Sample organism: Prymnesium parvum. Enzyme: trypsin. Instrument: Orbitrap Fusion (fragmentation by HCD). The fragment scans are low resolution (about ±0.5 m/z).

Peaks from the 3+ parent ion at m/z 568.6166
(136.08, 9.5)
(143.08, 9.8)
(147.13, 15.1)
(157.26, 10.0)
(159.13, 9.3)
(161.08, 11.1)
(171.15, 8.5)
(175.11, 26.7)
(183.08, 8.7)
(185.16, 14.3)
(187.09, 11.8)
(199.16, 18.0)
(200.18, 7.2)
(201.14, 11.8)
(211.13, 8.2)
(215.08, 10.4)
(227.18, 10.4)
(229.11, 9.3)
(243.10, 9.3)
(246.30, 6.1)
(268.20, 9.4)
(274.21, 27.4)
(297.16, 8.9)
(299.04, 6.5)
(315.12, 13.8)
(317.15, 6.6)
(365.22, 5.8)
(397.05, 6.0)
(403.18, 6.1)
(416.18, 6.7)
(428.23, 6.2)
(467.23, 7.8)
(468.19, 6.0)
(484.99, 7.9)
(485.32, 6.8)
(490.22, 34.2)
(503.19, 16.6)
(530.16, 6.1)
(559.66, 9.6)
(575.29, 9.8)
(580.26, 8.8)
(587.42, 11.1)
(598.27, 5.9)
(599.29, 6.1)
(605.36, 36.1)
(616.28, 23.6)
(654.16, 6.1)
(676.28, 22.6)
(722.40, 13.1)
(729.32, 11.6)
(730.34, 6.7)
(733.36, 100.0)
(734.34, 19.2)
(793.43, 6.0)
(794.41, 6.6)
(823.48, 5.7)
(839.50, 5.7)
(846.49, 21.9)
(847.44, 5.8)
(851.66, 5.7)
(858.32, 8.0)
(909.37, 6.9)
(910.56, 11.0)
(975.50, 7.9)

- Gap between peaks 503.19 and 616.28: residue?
  The step is 113.09; leucine or isoleucine (L/I) has residue mass 113.08 and matches it.

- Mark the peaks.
  m/z 175.11: y_1
m/z 274.21: y_2
m/z 403.18: y_3
m/z 490.22: y_4
m/z 605.36: y_5
m/z 676.28: y_6
m/z 733.36: y_7
m/z 846.49: y_8
m/z 975.50: y_9
m/z 317.15: b_3
m/z 503.19: b_5
m/z 616.28: b_6
m/z 729.32: b_7
m/z 858.32: b_8
m/z 171.15: b_2-18
m/z 299.04: b_3-18
m/z 598.27: b_6-18
m/z 161.08: a_2
m/z 730.34: b_7 13C
m/z 734.34: y_7 13C
m/z 847.44: y_8 13C

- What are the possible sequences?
  STQADILELGADSEVR, 99%

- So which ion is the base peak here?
  For m/z 733.36, the assignment is y_7: the last 7 residues (GADSEVR), charge 1+.

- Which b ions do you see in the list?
  b3, b5, b6, b7 and b8.

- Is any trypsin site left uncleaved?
  No missed cleavages.

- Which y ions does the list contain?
  y1, y2, y3, y4, y5, y6, y7, y8 and y9.